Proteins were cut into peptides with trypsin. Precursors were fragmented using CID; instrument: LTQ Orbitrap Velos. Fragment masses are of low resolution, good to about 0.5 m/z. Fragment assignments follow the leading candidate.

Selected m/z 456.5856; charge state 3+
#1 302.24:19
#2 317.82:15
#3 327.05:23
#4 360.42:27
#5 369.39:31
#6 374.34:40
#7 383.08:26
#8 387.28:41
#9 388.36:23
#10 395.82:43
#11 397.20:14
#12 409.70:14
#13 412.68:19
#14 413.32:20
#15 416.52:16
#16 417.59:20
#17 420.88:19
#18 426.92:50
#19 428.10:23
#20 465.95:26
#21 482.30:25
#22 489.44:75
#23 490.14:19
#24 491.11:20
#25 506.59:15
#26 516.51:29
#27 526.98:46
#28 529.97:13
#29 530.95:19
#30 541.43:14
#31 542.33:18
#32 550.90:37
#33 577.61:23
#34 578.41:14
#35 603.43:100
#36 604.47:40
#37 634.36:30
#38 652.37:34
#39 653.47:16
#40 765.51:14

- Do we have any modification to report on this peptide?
  None to report.

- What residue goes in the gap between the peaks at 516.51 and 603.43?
  With a residue mass of 87.03, serine (S) matches the gap of 86.92.

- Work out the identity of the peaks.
  387.28 is y3 +VIR | 516.51 is y4 +E | 603.43 is y5 +S | 302.24 is y5^2 | 409.70 is y7^2 +TI | 652.37 is b5 | 327.05 is b5^2 | 765.51 is b6 +I | 426.92 is b7^2 +S | 369.39 is y3-H2O | 317.82 is b5-H2O^2 | 491.11 is y8^2 or b8^2 | 604.47 is y5 iso1 | 653.47 is b5 iso1

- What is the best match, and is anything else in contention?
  {"HHIYTISEVIR": "99%"}

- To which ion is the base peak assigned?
  m/z 603.43 is assigned as y5, that is, the last 5 residues (SEVIR), charge 1+.